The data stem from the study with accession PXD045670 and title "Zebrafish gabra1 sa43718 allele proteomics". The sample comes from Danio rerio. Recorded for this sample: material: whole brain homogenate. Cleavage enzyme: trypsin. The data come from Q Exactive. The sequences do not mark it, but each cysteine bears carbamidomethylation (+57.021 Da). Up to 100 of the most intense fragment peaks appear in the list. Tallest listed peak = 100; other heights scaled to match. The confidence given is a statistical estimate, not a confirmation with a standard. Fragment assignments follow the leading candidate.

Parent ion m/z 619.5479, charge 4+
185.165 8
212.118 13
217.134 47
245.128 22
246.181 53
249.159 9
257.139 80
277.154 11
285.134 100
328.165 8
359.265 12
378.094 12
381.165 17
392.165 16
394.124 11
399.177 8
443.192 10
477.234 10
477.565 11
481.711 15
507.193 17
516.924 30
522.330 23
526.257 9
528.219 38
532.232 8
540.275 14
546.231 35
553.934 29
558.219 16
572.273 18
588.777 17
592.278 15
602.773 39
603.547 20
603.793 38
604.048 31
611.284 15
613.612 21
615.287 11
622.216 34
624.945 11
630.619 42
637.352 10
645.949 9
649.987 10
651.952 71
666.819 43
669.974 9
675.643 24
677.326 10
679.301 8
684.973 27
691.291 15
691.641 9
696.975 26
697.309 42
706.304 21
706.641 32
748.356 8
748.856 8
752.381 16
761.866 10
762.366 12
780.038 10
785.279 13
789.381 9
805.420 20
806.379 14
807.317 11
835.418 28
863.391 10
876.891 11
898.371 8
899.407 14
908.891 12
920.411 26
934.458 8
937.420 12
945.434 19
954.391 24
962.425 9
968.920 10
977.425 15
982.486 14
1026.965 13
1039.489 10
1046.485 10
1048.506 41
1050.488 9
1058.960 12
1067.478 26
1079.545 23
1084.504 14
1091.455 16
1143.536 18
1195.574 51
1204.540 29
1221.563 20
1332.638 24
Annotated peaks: y2 = 246.181, y3 = 359.265, y4 = 522.330, y5 = 637.352, y6 = 752.381, y7 = 899.407, y8 = 1046.485, y9 = 1143.536, y9^2 = 572.273, y15^3 = 649.987, y18^3 = 780.038, b2 = 285.134, b3 = 399.177, b4 = 528.219, b5 = 691.291, b7^2 = 481.711, b8 = 1091.455, b8^2 = 546.231, b9 = 1204.540, b9^2 = 602.773, b10 = 1332.638, b10^2 = 666.819, b11^3 = 477.234, b12^3 = 526.257, b14^3 = 613.612, b15^2 = 977.425, b15^3 = 651.952, b16^2 = 1058.960, b16^3 = 706.304, y7-CH4SO = 835.418, y8-CH4SO = 982.486, y9-CH4SO = 1079.545, y9-CH4SO^2 = 540.275, y13-NH3^2 = 806.379, b3-H2O = 381.165, b15-NH3^2 = 968.920, a2 = 257.139, precursor-CH4SO^4 = 603.547, precursor-NH3^4 = 615.287, PF-CO internal = 217.134, PF internal = 245.128, YL-CO internal = 249.159, YL internal = 277.154, M[+15.9949]DD internal = 378.094, PFM[+15.9949] internal = 392.165, DDY internal = 394.124, PFM[+15.9949]D internal = 507.193, PFM[+15.9949]DD internal = 622.216, PFM[+15.9949]DDY internal = 785.279, b11^3 iso1 = 477.565, precursor-CH4SO^4 iso1 = 603.793, precursor-CH4SO^4 iso2 = 604.048, b16^3 iso1 = 706.641
Best match: HFNEYRDELKPFM[+15.9949]DDYLVK
P(correct): 0.99
Could also be: none found
Molecular formula: C113H163N27O34S
Intensity explained: 61%
Bond coverage: 16 of 18
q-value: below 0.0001
From protein: Apolipoprotein A-Ib (apoa1b, A0A0R4IKF0)
Species: Danio rerio
Neutral mass: 2474.162 Da